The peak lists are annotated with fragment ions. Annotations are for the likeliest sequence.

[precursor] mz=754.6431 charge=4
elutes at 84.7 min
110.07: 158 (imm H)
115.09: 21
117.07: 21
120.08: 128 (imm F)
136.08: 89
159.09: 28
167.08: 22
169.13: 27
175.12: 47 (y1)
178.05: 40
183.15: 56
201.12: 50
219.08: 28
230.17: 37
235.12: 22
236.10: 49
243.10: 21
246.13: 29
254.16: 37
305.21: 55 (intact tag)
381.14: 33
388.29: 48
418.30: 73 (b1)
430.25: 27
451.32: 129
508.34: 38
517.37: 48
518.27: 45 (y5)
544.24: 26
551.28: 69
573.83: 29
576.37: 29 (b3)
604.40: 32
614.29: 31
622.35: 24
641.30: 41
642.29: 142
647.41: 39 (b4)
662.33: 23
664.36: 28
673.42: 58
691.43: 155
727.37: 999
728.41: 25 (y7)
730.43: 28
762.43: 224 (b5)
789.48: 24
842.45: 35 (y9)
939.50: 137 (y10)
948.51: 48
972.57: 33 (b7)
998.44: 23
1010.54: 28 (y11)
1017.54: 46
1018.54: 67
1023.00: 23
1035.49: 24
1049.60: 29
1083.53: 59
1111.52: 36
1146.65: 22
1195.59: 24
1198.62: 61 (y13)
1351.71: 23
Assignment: [TMTpro]-ITGADPIFIDADFHSTAPGGPIGGQTR
Conf.: very likely, 90%
Calculated mass: 3014.5422 Da
Precursor mass error: +0.3 ppm
Share of listed intensity explained: 27%
Bond coverage: 12 of 26
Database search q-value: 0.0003
Organism: Mus musculus
Measured neutral mass: 3014.543 Da
Order taken from the database: T2-G3, P6-I7, F8-H14, S15-T16, P21-I22, G23-T26

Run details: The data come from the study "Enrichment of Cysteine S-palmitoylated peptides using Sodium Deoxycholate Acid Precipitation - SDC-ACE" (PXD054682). Organisms in this study: Acyrthosiphon pisum and Mus musculus. Recorded for this sample: material: tissue membrane protein fraction (pooled TMT mix of six tissues); tmt channels: kidney, heart, brain, liver, brown adipose tissue, white adipose tissue (2 replicates each), tissue mixture; extract: SDC-ACE enriched de-palmitoylated peptides; method: TMTpro labelling, high pH RP fractionation, Orbitrap Exploris 480, HCD; fraction: high pH fraction 05. Protease for the digest: trypsin. Fragmentation used: HCD.